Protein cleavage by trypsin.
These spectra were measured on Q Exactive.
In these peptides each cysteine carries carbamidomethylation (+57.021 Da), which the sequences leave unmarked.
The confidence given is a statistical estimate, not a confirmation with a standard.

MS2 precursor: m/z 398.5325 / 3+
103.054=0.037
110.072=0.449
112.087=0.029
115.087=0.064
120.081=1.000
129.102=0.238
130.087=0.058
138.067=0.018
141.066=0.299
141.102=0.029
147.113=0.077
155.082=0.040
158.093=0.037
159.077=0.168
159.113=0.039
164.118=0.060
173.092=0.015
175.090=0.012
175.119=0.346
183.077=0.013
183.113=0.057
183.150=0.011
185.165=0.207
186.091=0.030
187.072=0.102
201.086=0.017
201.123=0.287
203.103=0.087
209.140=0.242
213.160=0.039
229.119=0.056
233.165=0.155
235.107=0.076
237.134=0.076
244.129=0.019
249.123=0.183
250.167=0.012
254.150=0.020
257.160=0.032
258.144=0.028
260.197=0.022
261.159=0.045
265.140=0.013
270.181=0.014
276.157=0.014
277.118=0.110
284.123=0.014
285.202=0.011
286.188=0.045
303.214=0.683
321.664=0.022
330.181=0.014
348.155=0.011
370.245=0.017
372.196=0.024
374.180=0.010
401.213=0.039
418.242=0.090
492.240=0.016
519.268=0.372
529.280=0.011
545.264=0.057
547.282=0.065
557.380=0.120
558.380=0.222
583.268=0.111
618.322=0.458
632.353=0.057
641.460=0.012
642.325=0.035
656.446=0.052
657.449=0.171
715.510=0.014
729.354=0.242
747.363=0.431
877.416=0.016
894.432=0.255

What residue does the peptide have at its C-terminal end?
Arginine (R).

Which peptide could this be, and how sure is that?
ADLFEAEDKR, probability 99%

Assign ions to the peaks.
imm. F at 120.081, y2 at 303.214, y5 at 618.322, y6 at 747.363, y1 at 175.119, int(DL-CO) at 201.123, y7 at 894.432, y6-H2O at 729.354, int(FE-CO) at 249.123, a2 at 159.077, int(LF-CO) at 233.165, int(FE) at 277.118, b2 at 187.072, y3 at 418.242, y4 at 547.282, int(DL) at 229.119, y2-NH3 at 286.188, int(LF) at 261.159, y3-NH3 at 401.213, y1-NH3 at 158.093, imm. R-NH3 at 112.087, int(DK) at 244.129, int(EA) at 201.086, int(EA-CO) at 173.092, int(EA-H2O) at 183.077, y4-H2O²⁺ at 265.140, y2-H2O at 285.202, int(FEA) at 348.155

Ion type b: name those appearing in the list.
b2.

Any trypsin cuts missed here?
The count is 1, after K9.